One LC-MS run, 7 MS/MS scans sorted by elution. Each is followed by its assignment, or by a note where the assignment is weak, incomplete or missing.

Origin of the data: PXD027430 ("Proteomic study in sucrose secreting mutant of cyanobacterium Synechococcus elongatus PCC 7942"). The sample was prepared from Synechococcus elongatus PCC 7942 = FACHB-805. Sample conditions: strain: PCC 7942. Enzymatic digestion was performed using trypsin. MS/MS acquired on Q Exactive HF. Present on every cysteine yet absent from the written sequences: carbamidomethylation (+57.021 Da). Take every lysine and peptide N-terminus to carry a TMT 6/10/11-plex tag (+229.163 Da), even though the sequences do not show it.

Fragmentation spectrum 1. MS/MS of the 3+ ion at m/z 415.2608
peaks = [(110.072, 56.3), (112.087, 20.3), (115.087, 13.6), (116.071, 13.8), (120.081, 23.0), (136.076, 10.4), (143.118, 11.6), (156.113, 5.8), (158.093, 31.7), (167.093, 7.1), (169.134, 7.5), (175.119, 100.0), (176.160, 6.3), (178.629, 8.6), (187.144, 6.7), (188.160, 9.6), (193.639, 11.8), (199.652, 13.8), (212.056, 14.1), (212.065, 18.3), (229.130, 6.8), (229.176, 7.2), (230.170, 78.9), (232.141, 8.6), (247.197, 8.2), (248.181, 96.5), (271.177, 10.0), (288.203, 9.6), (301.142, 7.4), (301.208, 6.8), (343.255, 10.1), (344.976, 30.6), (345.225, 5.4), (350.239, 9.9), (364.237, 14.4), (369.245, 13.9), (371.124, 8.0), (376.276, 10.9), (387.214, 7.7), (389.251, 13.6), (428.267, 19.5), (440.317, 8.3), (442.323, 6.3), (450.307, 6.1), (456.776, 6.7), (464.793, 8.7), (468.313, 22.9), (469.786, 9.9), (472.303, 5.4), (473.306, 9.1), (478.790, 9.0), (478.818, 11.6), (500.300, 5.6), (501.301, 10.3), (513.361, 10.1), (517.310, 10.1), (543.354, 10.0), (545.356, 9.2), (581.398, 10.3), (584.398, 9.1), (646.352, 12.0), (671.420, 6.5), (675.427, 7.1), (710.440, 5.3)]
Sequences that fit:
1. RVIEQTLR (0.99)
Chemical formula: C51[13C]4H99N16[15N]O15 | Calculated monoisotopic mass: 1242.7611 Da | Backbone bonds with an ion: 6 of 7
Interpreted peaks:
  175.119 y1
  230.170 whole tag
  158.093 y1-NH3
  468.313 b2-NH3
  112.087 imm R-NH3
  428.267 b5 2+
  364.237 b4 2+
  389.251 y3
  646.352 y5
  193.639 b1 2+
  581.398 b3-NH3
  517.310 y4
  271.177 y2-NH3
  469.786 b6-H2O 2+
  288.203 y2
  478.790 b6 2+
  710.440 b4-NH3

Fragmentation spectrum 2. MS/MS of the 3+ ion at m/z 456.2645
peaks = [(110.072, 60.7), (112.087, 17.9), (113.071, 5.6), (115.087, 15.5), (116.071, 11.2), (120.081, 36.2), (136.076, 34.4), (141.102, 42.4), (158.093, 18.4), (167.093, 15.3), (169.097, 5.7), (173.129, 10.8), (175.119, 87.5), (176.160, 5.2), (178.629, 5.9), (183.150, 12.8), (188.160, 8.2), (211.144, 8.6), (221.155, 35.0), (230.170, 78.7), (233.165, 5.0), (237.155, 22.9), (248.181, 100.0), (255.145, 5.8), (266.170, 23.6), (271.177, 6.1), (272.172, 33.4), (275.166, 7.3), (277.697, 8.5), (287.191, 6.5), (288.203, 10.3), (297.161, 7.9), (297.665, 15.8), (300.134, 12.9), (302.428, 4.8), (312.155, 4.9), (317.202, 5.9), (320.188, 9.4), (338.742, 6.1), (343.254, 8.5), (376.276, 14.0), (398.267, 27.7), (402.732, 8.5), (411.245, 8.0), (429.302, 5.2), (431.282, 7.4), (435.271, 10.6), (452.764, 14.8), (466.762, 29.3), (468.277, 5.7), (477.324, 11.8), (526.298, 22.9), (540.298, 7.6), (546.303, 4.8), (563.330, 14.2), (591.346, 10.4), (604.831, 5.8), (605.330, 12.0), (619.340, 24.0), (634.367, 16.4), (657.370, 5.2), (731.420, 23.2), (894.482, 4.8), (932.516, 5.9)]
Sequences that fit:
1. SRYPAQFIR (0.99)
Chemical formula: C60[13C]4H100N17[15N]O15 | Calculated monoisotopic mass: 1365.7720 Da | Backbone bonds with an ion: 8 of 8
Interpreted peaks:
  175.119 y1
  230.170 whole tag
  120.081 imm F
  136.076 imm Y
  466.762 b6 2+
  619.340 b3-NH3
  731.420 y6
  237.155 b2 2+
  158.093 y1-NH3
  112.087 imm R-NH3
  634.367 y5
  563.330 y4
  435.271 y3
  288.203 y2
  402.732 b5 2+
  540.298 b7 2+
  271.177 y2-NH3
  317.202 b1
  932.516 b6
  546.303 y4-NH3
  894.482 y7

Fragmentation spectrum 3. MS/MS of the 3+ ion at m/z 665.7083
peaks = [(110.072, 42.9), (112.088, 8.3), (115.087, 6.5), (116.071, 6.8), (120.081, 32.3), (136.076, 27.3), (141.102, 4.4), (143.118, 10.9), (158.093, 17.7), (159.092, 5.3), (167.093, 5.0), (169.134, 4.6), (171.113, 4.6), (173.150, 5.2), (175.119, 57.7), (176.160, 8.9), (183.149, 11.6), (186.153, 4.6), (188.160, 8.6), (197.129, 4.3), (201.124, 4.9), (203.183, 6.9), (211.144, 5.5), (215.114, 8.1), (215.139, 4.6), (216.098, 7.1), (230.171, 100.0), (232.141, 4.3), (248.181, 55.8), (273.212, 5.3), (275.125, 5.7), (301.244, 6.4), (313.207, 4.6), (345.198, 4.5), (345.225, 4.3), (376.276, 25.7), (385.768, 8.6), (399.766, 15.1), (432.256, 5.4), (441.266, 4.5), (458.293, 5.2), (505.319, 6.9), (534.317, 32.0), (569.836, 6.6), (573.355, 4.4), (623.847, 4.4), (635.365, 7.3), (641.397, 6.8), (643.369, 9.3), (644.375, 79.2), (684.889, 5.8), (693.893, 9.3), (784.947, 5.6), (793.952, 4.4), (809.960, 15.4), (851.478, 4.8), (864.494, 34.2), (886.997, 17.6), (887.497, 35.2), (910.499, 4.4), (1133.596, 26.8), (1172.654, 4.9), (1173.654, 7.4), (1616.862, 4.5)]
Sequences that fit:
1. M(+15.99)GAKPGDAFTISLGR (0.99)
Chemical formula: C82[13C]8H149N21[15N]2O25S | Calculated monoisotopic mass: 1994.1025 Da | Backbone bonds with an ion: 7 of 14
Interpreted peaks:
  230.171 whole tag
  644.375 p-CH4SO 3+
  175.119 y1
  864.494 y8
  120.081 imm F
  1133.596 y11
  158.093 y1-NH3
  809.960 y14 2+
  112.088 imm R-NH3
  215.114 y2-NH3
  432.256 y4
  441.266 b3-CH4SO
  232.141 y2
  345.225 y3

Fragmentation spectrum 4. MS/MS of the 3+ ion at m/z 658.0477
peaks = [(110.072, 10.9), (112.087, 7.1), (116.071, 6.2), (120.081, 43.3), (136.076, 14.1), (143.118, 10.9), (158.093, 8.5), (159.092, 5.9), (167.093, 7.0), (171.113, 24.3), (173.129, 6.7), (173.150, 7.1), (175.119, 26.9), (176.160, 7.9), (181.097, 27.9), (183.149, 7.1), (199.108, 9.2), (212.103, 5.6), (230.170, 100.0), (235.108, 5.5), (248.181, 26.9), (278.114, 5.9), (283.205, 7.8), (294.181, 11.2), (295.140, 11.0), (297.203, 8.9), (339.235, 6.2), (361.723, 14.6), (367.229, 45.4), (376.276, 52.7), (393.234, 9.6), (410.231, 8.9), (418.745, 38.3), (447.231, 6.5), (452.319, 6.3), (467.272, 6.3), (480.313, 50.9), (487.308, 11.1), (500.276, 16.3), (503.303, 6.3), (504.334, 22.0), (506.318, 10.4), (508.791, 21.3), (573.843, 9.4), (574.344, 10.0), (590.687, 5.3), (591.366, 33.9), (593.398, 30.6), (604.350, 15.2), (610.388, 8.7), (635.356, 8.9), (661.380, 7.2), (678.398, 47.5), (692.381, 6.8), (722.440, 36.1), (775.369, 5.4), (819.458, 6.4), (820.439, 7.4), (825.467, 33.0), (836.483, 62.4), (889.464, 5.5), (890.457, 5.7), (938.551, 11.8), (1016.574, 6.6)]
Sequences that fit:
1. HLLENPTLFSSQK (0.99)
Chemical formula: C84[13C]8H148N20[15N]2O25 | Calculated monoisotopic mass: 1971.1195 Da | Backbone bonds with an ion: 12 of 12
Interpreted peaks:
  230.170 whole tag
  836.483 b5
  376.276 y1
  480.313 b2
  678.398 y4
  367.229 b1
  120.081 imm F
  418.745 b5 2+
  722.440 b4
  591.366 y3
  825.467 y5
  593.398 b3
  181.097 int(PT-H2O)
  171.113 int(PT-CO)
  504.334 y2
  508.791 b7-H2O 2+
  361.723 b4 2+
  938.551 y6
  487.308 y2-NH3
  110.072 imm H
  199.108 int(PT)
  297.203 b3 2+
  410.231 b5-NH3 2+
  1016.574 b7-H2O
  819.458 b5-NH3
  467.272 b6 2+
  452.319 a2
  339.235 a1
  212.103 int(NP)
  235.108 int(FS)
Looks chimeric with: YIEGQSIGIIPDGTDDKGKPHK/5 at m/z 657.78, with b2 506.318, y3 610.388, b3 635.356, b4 692.381, b5 820.439

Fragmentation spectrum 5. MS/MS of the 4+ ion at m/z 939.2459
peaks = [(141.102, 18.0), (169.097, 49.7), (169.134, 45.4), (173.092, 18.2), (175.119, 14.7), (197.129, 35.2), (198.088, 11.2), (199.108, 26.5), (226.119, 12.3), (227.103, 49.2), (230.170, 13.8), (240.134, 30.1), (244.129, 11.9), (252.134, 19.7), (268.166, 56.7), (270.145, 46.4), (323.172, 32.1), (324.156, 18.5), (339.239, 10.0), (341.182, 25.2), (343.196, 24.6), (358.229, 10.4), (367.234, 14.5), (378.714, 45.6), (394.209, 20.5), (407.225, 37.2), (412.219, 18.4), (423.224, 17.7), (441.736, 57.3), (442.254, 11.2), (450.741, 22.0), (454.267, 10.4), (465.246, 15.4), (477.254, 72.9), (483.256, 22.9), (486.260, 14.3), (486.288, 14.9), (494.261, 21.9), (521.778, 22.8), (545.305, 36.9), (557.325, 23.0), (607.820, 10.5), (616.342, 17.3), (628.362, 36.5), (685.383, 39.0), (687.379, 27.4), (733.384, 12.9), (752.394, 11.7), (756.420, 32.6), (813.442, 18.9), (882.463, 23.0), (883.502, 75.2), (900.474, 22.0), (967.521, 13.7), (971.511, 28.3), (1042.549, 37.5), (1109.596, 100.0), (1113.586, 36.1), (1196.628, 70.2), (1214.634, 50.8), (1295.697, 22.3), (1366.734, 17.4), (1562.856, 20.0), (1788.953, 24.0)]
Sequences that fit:
1. QQAAGAGSAAATPATPAATAAPEPVAVSPEPVAAPTATR (0.99)
Chemical formula: C159[13C]4H266N45[15N]O55 | Calculated monoisotopic mass: 3752.9536 Da | Backbone bonds with an ion: 23 of 38
Interpreted peaks:
  1109.596 y11
  883.502 y9
  1196.628 y12
  268.166 int(PVA)
  1214.634 b12
  169.097 int(PA)
  227.103 int(PE)
  270.145 int(ATP)
  169.134 int(PV-CO)
  685.383 b5
  1042.549 b10
  545.305 y5
  628.362 b4
  1113.586 b11
  197.129 int(PV)
  756.420 b6
  240.134 int(PAA)
  971.511 b9
  687.379 y7
  199.108 int(TP)
  341.182 int(AATP)
  1788.953 y18
  882.463 b8-H2O
  557.325 b3
  483.256 int(PAATAA)
  1295.697 y13
  900.474 b8
  494.261 int(PEPVA)
  1562.856 y16
  252.134 int(ATP-H2O)
  813.442 b7
  324.156 int(PEP)
  412.219 int(PAATA)
  173.092 int(AT)
  141.102 int(PA-CO)
  423.224 int(PEPV)
  1366.734 y14
  616.342 y6
  486.288 b2
  175.119 y1
  367.234 int(PVAV)
  230.170 whole tag
  226.119 int(AAT-H2O)
  244.129 int(AAT)
  442.254 y9 2+
  358.229 b1
  454.267 int(PVAVS)

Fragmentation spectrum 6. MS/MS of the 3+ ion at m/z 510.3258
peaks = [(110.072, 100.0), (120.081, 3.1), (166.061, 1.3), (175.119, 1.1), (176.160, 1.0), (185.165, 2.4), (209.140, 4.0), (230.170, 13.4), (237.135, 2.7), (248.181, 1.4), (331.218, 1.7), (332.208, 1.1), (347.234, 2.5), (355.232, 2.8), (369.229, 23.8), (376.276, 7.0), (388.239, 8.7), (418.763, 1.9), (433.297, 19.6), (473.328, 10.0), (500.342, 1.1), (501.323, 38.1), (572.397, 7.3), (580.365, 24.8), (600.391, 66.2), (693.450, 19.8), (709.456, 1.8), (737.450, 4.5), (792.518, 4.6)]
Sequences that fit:
1. TGIVHVLFGK (0.99)
Chemical formula: C67[13C]8H123N15[15N]2O16 | Calculated monoisotopic mass: 1527.9543 Da | Backbone bonds with an ion: 9 of 9
Interpreted peaks:
  110.072 imm H
  600.391 b4
  501.323 b3
  580.365 y3
  369.229 b5 2+
  693.450 y4
  433.297 y2
  230.170 whole tag
  473.328 a3
  388.239 b2
  572.397 a4
  376.276 y1
  792.518 y5
  737.450 b5
  209.140 int(VH-CO)
  120.081 imm F
  237.135 int(VH)
  418.763 b6 2+
  709.456 a5
  331.218 b1

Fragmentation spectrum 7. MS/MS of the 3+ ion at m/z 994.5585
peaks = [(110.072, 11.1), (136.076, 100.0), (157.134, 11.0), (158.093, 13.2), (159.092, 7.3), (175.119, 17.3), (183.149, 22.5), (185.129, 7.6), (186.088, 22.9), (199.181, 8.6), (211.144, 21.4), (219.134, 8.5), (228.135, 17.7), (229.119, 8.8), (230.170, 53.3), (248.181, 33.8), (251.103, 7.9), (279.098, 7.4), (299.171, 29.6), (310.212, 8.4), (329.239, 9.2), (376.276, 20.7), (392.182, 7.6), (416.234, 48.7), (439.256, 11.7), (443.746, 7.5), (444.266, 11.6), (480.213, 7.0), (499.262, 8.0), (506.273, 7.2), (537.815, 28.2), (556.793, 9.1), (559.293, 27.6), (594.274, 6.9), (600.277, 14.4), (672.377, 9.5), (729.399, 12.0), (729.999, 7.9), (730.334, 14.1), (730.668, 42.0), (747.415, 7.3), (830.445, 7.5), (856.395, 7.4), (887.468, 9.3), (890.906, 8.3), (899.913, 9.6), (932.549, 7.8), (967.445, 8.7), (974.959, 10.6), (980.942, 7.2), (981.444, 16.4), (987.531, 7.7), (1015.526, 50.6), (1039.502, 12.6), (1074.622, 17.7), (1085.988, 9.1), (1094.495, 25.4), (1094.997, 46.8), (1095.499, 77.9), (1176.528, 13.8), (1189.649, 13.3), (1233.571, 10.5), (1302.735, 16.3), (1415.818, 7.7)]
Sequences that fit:
1. VDDLGTGQPLVELILDAAGQKGTGR (0.50)
2. VDDLGTGQPLVELIIDAAGQKGTGR (0.50)
Interpreted peaks, assuming the first:
  230.170 whole tag
  1015.526 b8
  537.815 y9 2+
  559.293 b3
  1074.622 y9
  175.119 y1
  1302.735 y11
  1189.649 y10
  158.093 y1-NH3
  729.399 b5
  439.256 int(PLVE)
  444.266 b2
  672.377 b4
  887.468 b7
  329.239 b1
  310.212 int(PLV)
  932.549 y7
  1415.818 y12
  987.531 a8
  830.445 b6